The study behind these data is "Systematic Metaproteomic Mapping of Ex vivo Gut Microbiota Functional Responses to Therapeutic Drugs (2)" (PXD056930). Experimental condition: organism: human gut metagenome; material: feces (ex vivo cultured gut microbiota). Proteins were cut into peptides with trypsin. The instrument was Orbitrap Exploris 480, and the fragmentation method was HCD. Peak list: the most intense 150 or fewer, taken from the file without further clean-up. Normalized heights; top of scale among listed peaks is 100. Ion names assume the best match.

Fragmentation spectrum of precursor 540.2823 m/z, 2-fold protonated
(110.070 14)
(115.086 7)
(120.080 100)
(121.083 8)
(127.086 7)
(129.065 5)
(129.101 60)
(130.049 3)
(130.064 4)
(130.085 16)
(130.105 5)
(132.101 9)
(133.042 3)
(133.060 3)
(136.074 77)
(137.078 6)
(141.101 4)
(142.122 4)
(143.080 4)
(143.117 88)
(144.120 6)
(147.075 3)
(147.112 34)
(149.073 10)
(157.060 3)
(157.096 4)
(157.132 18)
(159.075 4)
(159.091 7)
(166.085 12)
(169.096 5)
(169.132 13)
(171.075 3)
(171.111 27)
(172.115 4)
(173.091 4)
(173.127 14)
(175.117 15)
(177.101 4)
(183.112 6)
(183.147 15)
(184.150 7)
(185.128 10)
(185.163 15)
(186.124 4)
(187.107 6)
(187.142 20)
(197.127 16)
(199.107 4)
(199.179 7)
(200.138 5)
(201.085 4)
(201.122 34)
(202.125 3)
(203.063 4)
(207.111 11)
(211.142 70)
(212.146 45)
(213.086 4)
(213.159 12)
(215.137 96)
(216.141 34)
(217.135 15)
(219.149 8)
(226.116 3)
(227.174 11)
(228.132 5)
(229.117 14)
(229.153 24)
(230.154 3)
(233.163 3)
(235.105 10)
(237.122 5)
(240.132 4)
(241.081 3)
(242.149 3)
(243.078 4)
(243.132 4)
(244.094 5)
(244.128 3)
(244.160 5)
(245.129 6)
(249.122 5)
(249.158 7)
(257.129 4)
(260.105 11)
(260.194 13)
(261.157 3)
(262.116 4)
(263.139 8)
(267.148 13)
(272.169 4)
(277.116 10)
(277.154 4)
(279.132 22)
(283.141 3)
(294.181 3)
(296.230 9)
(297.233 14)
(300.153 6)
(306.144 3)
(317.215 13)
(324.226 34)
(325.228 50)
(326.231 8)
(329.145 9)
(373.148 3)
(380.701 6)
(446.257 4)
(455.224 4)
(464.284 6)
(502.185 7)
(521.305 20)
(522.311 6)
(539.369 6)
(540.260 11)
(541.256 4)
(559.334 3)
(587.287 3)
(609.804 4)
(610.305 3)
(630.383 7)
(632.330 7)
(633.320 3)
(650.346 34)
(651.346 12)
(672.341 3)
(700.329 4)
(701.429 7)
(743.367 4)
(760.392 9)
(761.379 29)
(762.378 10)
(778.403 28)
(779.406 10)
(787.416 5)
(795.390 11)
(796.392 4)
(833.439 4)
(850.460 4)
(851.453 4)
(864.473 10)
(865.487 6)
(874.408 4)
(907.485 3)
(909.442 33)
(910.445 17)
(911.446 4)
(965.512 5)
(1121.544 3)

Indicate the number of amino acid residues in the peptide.
10 residues.

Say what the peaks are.
147.112 = y_1 +K, 260.194 = y_2 +L, 317.215 = y_3 +G, 464.284 = y_4 +F, 521.305 = y_5 +G, 261.157 = y_5++, 650.346 = y_6 +E, 778.403 = y_7 +Q, 909.442 = y_8 +M, 455.224 = y_8++, 171.111 = b_2 +GL, 129.101 = y_1-H2O, 130.085 = y_1-NH3, 632.330 = y_6-H2O, 633.320 = y_6-NH3, 760.392 = y_7-H2O, 761.379 = y_7-NH3, 380.701 = y_7-H2O++, 143.117 = a_2, 262.116 = int(GFG), 120.080 = imm. F, 121.083 = imm. F iso1, 144.120 = a_2 iso1, 172.115 = b_2 iso1, 522.311 = y_5 iso1, 651.346 = y_6 iso1, 762.378 = y_7-NH3 iso1, 779.406 = y_7 iso1, 910.445 = y_8 iso1, 911.446 = y_8 iso2

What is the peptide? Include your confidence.
GLMQEGFGLK 99%

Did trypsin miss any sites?
Zero missed sites.